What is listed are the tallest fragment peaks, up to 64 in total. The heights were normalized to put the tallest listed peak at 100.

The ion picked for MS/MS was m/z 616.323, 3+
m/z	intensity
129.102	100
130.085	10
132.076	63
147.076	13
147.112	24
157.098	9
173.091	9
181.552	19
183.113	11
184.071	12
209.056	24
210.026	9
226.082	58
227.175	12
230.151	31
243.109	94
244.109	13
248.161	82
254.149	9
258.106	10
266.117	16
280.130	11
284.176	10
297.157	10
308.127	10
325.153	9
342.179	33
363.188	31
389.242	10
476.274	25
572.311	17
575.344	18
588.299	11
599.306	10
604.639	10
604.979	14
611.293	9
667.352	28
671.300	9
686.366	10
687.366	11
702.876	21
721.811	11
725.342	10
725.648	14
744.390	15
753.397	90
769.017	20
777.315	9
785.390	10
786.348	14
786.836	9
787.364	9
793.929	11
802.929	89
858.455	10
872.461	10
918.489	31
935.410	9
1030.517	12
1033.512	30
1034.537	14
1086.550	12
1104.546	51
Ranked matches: {"NQVTATKADGGTQVIDTK": "99%"}
Modified residues: none | Chemical formula: C76H131N23O30 | Calculated mass: 1845.9432 Da | Share of listed intensity explained: 64% | Cleavages seen: 12 of 17 | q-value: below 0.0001 | Protein: Dihydrolipoyl dehydrogenase, mitochondrial (DLD, P09622) | Protein's organism: Homo sapiens | Observed mass: 1845.947 Da | Order taken from the database: N1-Q2, T6-K7, G10-Q13
Matched peaks:
129.102	100	y1-H2O+
130.085	10	y1-NH3+
132.076	63	unassigned
147.076	13	unassigned
147.112	24	y1+
157.098	9	unassigned
173.091	9	y3-H2O++
181.552	19	unassigned
183.113	11	unassigned
184.071	12	unassigned
209.056	24	unassigned
210.026	9	unassigned
226.082	58	b2-NH3+
227.175	12	unassigned
230.151	31	y2-H2O+
243.109	94	b2+
244.109	13	unassigned
248.161	82	y2+
254.149	9	unassigned
258.106	10	unassigned
266.117	16	unassigned
280.130	11	unassigned
284.176	10	unassigned
297.157	10	unassigned
308.127	10	unassigned
325.153	9	b3-NH3+
342.179	33	b3+
363.188	31	y3+
389.242	10	unassigned
476.274	25	y4+
572.311	17	unassigned
575.344	18	y5+
588.299	11	unassigned
599.306	10	unassigned
604.639	10	unassigned
604.979	14	unassigned
611.293	9	unassigned
667.352	28	y13++
671.300	9	unassigned
686.366	10	y6-NH3+
687.366	11	unassigned
702.876	21	y14++
721.811	11	unassigned
725.342	10	unassigned
725.648	14	unassigned
744.390	15	y15-H2O++
753.397	90	y15++
769.017	20	unassigned
777.315	9	unassigned
785.390	10	unassigned
786.348	14	unassigned
786.836	9	unassigned
787.364	9	unassigned
793.929	11	y16-H2O++
802.929	89	y16++
858.455	10	y17-NH3++
872.461	10	unassigned
918.489	31	y9+
935.410	9	unassigned
1030.517	12	unassigned
1033.512	30	y10+
1034.537	14	unassigned
1086.550	12	y11-H2O+
1104.546	51	y11+

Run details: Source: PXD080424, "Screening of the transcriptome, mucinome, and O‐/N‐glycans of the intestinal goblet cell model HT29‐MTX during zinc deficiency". The sample originates from Homo sapiens. Digest: trypsin. These are HCD spectra acquired on Orbitrap Eclipse.